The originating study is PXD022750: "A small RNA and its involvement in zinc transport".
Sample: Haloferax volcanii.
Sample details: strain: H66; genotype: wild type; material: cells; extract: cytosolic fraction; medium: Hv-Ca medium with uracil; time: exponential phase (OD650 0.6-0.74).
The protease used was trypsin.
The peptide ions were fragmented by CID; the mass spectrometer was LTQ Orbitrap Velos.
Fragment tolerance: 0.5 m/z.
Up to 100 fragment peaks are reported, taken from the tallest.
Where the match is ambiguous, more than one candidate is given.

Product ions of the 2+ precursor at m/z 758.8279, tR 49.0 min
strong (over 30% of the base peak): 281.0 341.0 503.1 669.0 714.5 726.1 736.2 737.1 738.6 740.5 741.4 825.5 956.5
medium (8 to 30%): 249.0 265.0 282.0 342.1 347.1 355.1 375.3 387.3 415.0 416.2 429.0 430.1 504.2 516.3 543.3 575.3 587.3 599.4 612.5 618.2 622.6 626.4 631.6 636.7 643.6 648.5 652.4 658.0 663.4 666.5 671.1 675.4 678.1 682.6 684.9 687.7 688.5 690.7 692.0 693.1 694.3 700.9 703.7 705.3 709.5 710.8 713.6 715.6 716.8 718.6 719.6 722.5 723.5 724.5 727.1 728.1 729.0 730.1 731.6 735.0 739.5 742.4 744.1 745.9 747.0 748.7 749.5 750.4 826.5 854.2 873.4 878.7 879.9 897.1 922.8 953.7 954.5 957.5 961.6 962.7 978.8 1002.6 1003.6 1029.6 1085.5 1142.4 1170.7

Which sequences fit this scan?
AMNDEMSYAESLR
Confidence in the match: high
Lower-ranked matches: -

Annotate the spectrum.
y3+	375.3
b5-H2O+ or y9++	543.3
y5+	575.3
y6+	738.6
y6+ isotope	739.5
y7+	825.5
y7+ isotope	826.5
y8+	956.5
y8+ isotope	957.5
y9+	1085.5
b10+	1142.4